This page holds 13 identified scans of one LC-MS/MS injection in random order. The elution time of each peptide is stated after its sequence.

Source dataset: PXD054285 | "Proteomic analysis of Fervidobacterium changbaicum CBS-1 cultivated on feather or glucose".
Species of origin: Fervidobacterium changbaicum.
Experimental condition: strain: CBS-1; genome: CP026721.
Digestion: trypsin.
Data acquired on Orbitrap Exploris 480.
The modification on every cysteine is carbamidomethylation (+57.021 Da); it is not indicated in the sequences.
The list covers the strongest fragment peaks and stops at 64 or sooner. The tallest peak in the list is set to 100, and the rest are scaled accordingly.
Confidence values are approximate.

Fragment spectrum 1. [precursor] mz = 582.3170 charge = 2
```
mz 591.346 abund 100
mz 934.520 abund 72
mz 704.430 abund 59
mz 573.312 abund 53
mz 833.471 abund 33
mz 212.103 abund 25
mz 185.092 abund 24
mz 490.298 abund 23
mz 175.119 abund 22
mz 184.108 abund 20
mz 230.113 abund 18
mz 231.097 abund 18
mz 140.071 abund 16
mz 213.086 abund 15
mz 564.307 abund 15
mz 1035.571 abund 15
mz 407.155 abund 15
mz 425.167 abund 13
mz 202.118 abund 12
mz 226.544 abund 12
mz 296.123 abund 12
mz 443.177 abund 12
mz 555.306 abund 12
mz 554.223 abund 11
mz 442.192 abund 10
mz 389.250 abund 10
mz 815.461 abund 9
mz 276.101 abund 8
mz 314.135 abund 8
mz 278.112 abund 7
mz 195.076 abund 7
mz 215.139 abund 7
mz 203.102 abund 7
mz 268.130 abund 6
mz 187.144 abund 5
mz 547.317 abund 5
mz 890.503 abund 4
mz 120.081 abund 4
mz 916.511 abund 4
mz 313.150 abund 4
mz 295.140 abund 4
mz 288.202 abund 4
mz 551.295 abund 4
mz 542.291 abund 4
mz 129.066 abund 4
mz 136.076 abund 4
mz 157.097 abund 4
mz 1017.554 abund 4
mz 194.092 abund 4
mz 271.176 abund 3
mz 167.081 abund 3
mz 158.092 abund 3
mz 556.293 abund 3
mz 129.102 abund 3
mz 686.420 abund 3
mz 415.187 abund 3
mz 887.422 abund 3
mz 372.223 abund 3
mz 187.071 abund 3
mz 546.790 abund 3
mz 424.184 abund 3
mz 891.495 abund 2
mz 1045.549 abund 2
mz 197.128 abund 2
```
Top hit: QTTEITTTLR - high
Peaks accounted for: {"y1-17": 158.092, "y1": 175.119, "internal TT-18": 185.092, "internal IT-28": 187.144, "internal IT-18": 197.128, "a2": 202.118, "internal TT": 203.102, "b2-18": 212.103, "b2-17": 213.086, "internal IT": 215.139, "b2": 230.113, "internal TE": 231.097, "y2-17": 271.176, "y2": 288.202, "b3-18": 313.150, "b3-17": 314.135, "y3-17": 372.223, "y3": 389.250, "b4-18": 442.192, "b4-17": 443.177, "y4": 490.298, "precursor-18^2": 573.312, "y5": 591.346, "y6-18": 686.420, "y6": 704.430, "y7-18": 815.461, "y7": 833.471, "y8-18": 916.511, "y8": 934.520, "y9-18": 1017.554, "y9": 1035.571}
Eluted at 36.3 min

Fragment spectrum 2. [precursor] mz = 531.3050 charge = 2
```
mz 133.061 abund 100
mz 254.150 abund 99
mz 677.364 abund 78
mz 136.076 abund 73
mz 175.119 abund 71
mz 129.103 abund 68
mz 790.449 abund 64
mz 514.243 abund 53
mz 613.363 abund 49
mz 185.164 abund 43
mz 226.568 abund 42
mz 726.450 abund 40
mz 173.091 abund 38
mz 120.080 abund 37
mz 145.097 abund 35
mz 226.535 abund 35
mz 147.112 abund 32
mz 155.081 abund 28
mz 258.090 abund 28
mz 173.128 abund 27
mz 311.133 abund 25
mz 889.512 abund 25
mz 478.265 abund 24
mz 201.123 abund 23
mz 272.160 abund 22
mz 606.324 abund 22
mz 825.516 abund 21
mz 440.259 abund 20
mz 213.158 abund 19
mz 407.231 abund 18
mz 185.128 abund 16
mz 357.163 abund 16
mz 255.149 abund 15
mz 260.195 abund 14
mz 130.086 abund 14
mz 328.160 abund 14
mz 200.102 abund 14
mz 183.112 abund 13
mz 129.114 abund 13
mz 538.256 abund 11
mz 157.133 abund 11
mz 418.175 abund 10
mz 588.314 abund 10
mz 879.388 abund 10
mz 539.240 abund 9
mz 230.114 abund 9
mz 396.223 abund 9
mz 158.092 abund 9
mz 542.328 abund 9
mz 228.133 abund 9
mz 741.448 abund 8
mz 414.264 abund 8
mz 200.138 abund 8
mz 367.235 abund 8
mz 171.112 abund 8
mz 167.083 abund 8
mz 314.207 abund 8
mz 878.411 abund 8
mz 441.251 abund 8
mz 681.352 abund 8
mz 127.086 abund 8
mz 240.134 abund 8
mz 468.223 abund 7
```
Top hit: ATVLAQAM[Oxidation]IK - high
Peaks accounted for: {"y1-18": 129.103, "y1-17": 130.086, "a2": 145.097, "y1": 147.112, "b2-18": 155.081, "b2": 173.091, "b3-18": 254.150, "y2": 260.195, "b3": 272.160, "internal TVL": 314.207, "b4-18": 367.235, "y3": 407.231, "internal AQAM[Oxidation]": 418.175, "y4": 478.265, "y5-64": 542.328, "y5": 606.324, "y6-64": 613.363, "y6": 677.364, "y7-64": 726.450, "y7": 790.449, "y8-64": 825.516, "y8": 889.512}
Eluted at 40.2 min

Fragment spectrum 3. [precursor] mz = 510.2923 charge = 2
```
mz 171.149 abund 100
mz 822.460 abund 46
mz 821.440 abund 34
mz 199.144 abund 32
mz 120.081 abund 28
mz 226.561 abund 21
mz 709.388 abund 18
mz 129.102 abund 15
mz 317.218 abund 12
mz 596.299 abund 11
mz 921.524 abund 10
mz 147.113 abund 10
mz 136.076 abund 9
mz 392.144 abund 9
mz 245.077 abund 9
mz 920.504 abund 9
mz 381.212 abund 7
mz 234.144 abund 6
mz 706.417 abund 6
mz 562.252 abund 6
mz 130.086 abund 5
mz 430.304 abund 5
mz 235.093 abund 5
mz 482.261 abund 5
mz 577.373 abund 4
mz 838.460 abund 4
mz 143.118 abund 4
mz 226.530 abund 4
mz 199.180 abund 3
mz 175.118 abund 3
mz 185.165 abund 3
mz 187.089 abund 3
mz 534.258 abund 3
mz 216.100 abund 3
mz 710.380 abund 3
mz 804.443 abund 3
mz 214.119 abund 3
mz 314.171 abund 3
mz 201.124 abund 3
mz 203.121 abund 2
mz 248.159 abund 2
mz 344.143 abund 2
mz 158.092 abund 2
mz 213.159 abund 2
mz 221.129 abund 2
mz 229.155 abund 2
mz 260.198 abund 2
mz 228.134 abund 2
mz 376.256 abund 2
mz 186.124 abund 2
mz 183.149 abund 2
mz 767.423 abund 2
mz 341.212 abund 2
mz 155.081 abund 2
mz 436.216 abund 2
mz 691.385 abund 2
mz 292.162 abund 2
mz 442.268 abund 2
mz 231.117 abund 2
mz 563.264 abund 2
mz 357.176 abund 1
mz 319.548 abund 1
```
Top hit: VVDEFIGIK - high
Peaks accounted for: {"imm F": 120.081, "y1-18": 129.102, "y1-17": 130.086, "y1": 147.113, "a2": 171.149, "b2": 199.144, "internal DE": 245.077, "y2": 260.198, "b3": 314.171, "y3": 317.218, "internal VDE": 344.143, "internal DEF": 392.144, "y4": 430.304, "y5": 577.373, "y6": 706.417, "y7": 821.440, "y8": 920.504}
Eluted at 63.1 min

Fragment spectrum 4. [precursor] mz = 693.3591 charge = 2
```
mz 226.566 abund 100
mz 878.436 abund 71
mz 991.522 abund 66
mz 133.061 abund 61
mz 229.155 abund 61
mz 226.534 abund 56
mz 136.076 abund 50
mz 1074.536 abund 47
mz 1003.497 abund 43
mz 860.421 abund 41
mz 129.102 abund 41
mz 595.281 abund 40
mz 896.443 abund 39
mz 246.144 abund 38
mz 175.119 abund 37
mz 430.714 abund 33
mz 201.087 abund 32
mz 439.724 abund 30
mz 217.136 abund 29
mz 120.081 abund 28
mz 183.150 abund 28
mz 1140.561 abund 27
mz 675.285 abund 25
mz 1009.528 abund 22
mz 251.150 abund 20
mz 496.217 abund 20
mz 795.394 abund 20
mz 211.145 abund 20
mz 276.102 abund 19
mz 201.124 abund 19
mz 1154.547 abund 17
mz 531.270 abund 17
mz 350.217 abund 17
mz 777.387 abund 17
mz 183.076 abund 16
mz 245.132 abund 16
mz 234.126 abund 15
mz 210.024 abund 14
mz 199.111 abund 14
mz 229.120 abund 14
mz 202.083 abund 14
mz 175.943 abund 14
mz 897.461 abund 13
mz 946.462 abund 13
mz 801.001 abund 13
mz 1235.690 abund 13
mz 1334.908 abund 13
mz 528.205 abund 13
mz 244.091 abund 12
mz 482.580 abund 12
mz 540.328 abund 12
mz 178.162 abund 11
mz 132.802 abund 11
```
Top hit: TGAHEVVTTIMLN - high
Peaks accounted for: {"y1": 133.061, "y2-17": 229.120, "y2": 246.144, "b9-18^2": 439.724, "b5": 496.217, "b6": 595.281, "b8-18": 777.387, "b8": 795.394, "b9-18": 878.436, "b9": 896.443, "b10-18": 991.522, "b10": 1009.528, "b11": 1140.561}
Eluted at 64.5 min

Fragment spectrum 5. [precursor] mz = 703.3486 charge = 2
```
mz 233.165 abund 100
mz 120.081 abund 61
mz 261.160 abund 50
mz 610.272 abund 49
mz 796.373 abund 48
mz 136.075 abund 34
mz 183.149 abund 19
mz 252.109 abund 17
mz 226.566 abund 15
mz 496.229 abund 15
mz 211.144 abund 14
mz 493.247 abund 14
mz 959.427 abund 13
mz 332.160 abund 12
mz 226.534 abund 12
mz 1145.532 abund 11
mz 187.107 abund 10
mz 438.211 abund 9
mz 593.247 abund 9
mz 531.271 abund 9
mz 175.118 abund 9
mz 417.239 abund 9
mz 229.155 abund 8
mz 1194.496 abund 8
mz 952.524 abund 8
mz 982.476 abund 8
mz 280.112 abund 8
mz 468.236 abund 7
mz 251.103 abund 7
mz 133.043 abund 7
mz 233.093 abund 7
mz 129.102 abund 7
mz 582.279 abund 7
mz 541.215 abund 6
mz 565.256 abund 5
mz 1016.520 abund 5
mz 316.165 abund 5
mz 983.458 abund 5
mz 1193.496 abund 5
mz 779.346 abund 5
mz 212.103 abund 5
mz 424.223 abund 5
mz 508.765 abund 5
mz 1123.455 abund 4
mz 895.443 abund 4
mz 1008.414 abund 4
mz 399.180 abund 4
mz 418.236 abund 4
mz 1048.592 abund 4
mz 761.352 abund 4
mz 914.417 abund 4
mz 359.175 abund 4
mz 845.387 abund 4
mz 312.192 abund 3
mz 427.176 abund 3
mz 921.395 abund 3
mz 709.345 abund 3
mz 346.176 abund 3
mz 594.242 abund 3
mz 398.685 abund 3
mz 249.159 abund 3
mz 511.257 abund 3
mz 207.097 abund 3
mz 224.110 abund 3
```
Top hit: FIYSVPNFHNPA - high
Peaks accounted for: {"imm F": 120.081, "imm Y": 136.075, "y2": 187.107, "internal PN": 212.103, "internal YS-18": 233.093, "a2": 233.165, "internal YS": 251.103, "internal HN": 252.109, "b2": 261.160, "y7^2": 398.685, "internal NFH": 399.180, "b3": 424.223, "y4": 438.211, "b4-18": 493.247, "internal PNFH": 496.229, "b4": 511.257, "internal PNFHN": 610.272, "y7-17": 779.346, "y7": 796.373, "y8": 895.443, "y9": 982.476, "y10": 1145.532}
Eluted at 74.4 min

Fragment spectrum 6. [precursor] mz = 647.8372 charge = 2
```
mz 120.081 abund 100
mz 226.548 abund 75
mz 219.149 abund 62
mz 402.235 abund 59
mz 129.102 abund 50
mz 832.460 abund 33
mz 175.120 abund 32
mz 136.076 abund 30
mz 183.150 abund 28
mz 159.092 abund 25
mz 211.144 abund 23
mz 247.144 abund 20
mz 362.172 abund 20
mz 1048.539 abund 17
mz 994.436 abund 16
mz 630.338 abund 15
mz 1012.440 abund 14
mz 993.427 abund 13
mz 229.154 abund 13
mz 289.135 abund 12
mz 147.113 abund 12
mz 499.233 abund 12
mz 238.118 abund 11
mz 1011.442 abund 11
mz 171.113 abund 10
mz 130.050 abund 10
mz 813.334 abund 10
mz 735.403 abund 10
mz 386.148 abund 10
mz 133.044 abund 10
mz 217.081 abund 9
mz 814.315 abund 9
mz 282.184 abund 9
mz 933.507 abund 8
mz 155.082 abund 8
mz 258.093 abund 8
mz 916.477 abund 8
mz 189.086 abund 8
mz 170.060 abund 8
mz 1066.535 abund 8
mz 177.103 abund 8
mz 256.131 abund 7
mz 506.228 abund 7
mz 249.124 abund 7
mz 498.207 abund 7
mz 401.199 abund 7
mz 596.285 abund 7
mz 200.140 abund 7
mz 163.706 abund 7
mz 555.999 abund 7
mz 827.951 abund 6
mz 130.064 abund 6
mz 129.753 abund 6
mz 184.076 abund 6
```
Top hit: FVDTPGYLPGTK - high
Peaks accounted for: {"imm F": 120.081, "y1-18": 129.102, "imm Y": 136.076, "y1": 147.113, "internal PG": 155.082, "internal LP-28": 183.150, "internal DT-28": 189.086, "internal LP": 211.144, "internal DT": 217.081, "a2": 219.149, "internal TPG-18": 238.118, "b2": 247.144, "internal TPG": 256.131, "b3": 362.172, "y4": 402.235, "y7": 735.403, "y8": 832.460, "y9-17": 916.477, "y9": 933.507, "y10": 1048.539}
Eluted at 58.0 min

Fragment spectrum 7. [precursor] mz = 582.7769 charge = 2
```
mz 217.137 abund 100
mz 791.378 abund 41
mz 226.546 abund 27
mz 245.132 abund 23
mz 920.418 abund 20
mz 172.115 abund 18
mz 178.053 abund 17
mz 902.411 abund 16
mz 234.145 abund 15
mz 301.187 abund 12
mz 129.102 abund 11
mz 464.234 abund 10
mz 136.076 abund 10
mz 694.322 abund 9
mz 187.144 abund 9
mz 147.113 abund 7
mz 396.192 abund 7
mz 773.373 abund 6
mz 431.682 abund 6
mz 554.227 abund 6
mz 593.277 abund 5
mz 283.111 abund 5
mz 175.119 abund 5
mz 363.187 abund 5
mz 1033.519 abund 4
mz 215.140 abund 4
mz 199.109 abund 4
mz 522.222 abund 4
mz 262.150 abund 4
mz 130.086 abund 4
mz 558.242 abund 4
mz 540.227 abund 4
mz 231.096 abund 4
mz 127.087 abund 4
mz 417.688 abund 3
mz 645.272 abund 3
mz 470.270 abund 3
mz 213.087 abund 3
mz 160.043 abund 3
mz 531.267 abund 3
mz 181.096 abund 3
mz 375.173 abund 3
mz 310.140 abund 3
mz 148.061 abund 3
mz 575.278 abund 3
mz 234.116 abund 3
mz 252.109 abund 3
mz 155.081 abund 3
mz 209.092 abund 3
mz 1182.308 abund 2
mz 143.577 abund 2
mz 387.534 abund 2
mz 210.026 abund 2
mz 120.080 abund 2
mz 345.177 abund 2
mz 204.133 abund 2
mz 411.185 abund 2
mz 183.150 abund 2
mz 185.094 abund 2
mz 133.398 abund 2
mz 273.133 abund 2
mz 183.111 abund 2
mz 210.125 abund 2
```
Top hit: MIEPTETESK - high
Peaks accounted for: {"y1-18": 129.102, "y1-17": 130.086, "y1": 147.113, "internal PT-18": 181.096, "internal PT": 199.109, "internal TE-18": 213.087, "a2": 217.137, "internal TE": 231.096, "y2": 234.145, "b2": 245.132, "y3-18": 345.177, "y3": 363.187, "y7^2": 396.192, "y4": 464.234, "internal PTETE": 558.242, "y5": 593.277, "internal PTETES": 645.272, "y6": 694.322, "y7-18": 773.373, "y7": 791.378, "y8-18": 902.411, "y8": 920.418}
Eluted at 24.0 min

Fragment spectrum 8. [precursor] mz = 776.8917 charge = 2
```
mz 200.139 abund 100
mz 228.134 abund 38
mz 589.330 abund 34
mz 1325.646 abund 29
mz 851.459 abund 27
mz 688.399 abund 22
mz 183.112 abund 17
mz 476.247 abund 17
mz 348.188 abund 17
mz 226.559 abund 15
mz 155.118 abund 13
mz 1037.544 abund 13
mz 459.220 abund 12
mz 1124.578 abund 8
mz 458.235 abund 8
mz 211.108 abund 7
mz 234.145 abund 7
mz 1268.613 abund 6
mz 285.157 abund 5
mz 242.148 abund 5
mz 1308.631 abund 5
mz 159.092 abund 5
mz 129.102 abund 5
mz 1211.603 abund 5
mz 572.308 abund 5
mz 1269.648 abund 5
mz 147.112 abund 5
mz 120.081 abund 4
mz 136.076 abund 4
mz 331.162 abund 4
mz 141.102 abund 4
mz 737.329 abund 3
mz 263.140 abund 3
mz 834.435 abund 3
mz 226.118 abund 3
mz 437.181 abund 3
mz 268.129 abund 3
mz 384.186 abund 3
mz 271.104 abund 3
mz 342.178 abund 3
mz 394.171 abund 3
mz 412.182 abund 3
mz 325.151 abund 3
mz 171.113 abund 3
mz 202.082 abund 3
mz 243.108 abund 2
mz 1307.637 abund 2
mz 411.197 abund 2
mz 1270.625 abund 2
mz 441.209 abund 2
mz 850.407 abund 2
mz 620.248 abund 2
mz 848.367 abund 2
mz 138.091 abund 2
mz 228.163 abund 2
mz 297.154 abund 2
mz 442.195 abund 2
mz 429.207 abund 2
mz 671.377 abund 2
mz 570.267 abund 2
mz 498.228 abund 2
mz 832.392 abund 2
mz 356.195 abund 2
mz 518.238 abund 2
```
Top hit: NLGGSSWYVLQNSK - high
Peaks accounted for: {"y1-18": 129.102, "imm Y": 136.076, "y1": 147.112, "imm W": 159.092, "internal LG": 171.113, "a2": 200.139, "internal NS": 202.082, "b2-17": 211.108, "b2": 228.134, "y2": 234.145, "internal LQ": 242.148, "internal QN": 243.108, "internal YV": 263.140, "b3-17": 268.129, "b3": 285.157, "b4-17": 325.151, "y3-17": 331.162, "b4": 342.178, "y3": 348.188, "internal LQN": 356.195, "b5-18": 411.197, "b5-17": 412.182, "b5": 429.207, "internal SWY": 437.181, "y4-18": 458.235, "y4-17": 459.220, "y4": 476.247, "b6-18": 498.228, "y5-17": 572.308, "y5": 589.330, "y6-17": 671.377, "y6": 688.399, "y7-17": 834.435, "b8-17": 848.367, "y7": 851.459, "y8": 1037.544, "y9": 1124.578, "y10": 1211.603, "y11": 1268.613, "y12-18": 1307.637, "y12-17": 1308.631, "y12": 1325.646}
Eluted at 68.4 min

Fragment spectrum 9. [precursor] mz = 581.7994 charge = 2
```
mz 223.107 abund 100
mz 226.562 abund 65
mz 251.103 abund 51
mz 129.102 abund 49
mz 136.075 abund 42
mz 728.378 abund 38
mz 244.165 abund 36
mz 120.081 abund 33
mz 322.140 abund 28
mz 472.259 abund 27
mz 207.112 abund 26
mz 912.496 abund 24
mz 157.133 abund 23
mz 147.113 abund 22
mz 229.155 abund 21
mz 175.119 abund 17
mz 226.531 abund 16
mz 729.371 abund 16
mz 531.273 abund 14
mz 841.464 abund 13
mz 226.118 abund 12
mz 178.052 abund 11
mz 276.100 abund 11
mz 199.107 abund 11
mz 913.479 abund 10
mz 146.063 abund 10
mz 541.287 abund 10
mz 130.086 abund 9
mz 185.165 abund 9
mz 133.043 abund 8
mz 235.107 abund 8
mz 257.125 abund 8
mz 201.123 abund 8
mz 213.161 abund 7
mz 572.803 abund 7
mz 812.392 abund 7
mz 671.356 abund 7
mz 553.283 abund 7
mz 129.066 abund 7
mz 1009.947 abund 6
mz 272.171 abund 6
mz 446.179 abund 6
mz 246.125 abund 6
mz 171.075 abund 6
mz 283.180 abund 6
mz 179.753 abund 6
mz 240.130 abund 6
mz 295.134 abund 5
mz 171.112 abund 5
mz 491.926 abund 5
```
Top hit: SYALGAQPMPK - high
Peaks accounted for: {"internal GA": 129.066, "y1-18": 129.102, "y1-17": 130.086, "imm Y": 136.075, "y1": 147.113, "internal LG": 171.112, "internal YA-28": 207.112, "a2": 223.107, "internal QP": 226.118, "internal YA": 235.107, "y2": 244.165, "b2": 251.103, "internal GAQ": 257.125, "b3": 322.140, "y4": 472.259, "y6": 671.356, "y7": 728.378, "y8": 841.464, "y9": 912.496}
Eluted at 43.1 min

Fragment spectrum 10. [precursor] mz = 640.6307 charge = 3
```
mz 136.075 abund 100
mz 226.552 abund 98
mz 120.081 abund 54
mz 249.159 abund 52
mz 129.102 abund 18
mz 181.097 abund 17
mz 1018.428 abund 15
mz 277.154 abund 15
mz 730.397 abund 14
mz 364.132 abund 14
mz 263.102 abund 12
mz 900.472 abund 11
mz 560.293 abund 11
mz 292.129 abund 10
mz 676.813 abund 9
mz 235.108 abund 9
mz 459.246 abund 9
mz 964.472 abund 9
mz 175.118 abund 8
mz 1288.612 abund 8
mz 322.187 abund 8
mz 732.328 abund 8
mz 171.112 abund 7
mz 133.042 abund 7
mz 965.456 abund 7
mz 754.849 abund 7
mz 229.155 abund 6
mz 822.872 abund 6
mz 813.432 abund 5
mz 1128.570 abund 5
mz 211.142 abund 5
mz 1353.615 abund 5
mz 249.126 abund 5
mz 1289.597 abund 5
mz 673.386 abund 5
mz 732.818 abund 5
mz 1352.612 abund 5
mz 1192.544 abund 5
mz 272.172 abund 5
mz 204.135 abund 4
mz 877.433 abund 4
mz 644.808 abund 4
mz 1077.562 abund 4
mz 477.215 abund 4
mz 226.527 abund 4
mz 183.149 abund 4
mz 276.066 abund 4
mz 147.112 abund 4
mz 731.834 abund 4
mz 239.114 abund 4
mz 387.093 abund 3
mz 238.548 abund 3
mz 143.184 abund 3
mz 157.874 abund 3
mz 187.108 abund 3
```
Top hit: YIYQCDLSM[Oxidation]GLTHFR - high
Peaks accounted for: {"imm F": 120.081, "imm C(cam)": 133.042, "imm Y": 136.075, "internal GL": 171.112, "y1": 175.118, "internal TH": 239.114, "a2": 249.159, "internal CD": 276.066, "b2": 277.154, "internal YQ": 292.129, "y2": 322.187, "y3": 459.246, "y4": 560.293, "y11-64^2": 644.808, "y5": 673.386, "y11^2": 676.813, "y6": 730.397, "y12-18^2": 731.834, "y12-17^2": 732.328, "y7-64": 813.432, "y7": 877.433, "y8-64": 900.472, "y8": 964.472, "y9": 1077.562, "y11-64": 1288.612, "y11": 1352.612, "y11 isotope": 1353.615}
Eluted at 68.2 min

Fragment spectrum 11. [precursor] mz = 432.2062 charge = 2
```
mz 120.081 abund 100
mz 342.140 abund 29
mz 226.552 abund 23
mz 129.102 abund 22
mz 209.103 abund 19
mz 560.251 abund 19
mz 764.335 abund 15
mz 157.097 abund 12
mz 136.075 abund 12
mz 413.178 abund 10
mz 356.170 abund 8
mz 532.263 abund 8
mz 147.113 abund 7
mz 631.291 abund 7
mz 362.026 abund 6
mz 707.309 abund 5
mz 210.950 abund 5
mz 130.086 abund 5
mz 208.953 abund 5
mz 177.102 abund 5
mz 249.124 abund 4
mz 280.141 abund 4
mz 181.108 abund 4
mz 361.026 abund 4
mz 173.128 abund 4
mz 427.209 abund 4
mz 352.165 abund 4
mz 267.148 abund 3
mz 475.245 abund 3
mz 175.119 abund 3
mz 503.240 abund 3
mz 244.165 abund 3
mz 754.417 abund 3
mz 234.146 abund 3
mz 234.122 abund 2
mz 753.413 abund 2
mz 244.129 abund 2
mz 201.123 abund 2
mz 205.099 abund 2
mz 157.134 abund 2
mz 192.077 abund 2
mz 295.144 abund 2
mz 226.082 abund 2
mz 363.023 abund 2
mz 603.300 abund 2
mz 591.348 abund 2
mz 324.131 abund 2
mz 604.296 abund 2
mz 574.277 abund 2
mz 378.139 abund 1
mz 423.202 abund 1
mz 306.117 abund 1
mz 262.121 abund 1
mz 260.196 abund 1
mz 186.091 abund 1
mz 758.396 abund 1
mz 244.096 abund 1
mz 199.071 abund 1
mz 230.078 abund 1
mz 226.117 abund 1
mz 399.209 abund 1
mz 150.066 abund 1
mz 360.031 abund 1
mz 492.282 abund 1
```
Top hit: VGFFAHAD - high
Peaks accounted for: {"imm F": 120.081, "a2": 129.102, "b2": 157.097, "internal GF-28": 177.102, "internal AH-28": 181.108, "internal GF": 205.099, "internal AH": 209.103, "internal FF-28": 267.148, "internal AHA": 280.141, "internal FF": 295.144, "y3-18": 324.131, "y3": 342.140, "internal GFF": 352.165, "internal FAH": 356.170, "y4": 413.178, "precursor-18^2": 423.202, "internal FAHA": 427.209, "internal FFAH": 503.240, "y5": 560.251, "y6": 707.309, "y7": 764.335}
Eluted at 51.1 min

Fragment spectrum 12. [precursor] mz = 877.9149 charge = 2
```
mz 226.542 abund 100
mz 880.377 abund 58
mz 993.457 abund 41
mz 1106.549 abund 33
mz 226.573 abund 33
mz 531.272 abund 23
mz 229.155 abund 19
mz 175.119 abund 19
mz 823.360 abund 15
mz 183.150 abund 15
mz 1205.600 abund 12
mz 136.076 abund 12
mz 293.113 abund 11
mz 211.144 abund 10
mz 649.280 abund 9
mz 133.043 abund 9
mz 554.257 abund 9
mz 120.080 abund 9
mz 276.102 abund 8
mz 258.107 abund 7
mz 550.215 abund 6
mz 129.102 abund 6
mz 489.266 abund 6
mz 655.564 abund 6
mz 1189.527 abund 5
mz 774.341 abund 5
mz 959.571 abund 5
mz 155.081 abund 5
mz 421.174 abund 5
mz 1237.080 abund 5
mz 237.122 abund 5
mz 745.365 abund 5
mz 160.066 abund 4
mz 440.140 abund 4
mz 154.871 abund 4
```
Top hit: AGEYEVIIGGPDSYER - high
Peaks accounted for: {"imm Y": 136.076, "internal GP": 155.081, "y1": 175.119, "b3": 258.107, "internal EY": 293.113, "b4": 421.174, "b5": 550.215, "y4": 554.257, "b6": 649.280, "y7": 823.360, "y8": 880.377, "y9": 993.457, "y10": 1106.549, "y11": 1205.600}
Eluted at 68.5 min

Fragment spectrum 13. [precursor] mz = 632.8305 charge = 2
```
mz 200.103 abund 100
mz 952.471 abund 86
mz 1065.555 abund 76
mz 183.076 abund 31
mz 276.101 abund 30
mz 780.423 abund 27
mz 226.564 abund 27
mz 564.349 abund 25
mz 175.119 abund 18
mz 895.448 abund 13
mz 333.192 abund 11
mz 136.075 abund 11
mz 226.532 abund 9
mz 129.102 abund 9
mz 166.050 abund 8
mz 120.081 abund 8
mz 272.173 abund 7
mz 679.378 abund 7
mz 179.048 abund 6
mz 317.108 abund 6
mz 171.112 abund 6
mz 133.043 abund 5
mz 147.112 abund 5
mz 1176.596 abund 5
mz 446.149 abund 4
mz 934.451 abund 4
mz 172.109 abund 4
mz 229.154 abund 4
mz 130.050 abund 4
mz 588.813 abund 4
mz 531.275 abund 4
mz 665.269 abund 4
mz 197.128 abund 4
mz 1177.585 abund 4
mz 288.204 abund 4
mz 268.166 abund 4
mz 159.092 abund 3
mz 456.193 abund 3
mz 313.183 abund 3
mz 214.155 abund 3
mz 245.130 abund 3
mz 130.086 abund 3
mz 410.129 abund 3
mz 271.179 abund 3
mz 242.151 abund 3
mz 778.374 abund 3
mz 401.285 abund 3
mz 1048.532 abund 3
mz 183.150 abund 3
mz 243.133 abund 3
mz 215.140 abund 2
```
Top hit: AQIGDTDYLLR - high
Peaks accounted for: {"imm Y": 136.075, "internal IG": 171.112, "a2": 172.109, "y1": 175.119, "b2-17": 183.076, "b2": 200.103, "internal QI-28": 214.155, "internal QI": 242.151, "y2-17": 271.179, "y2": 288.204, "b3": 313.183, "y3": 401.285, "y4": 564.349, "y5": 679.378, "y6": 780.423, "y7": 895.448, "y8": 952.471, "y9-17": 1048.532, "y9": 1065.555, "y10-17": 1176.596}
Eluted at 63.0 min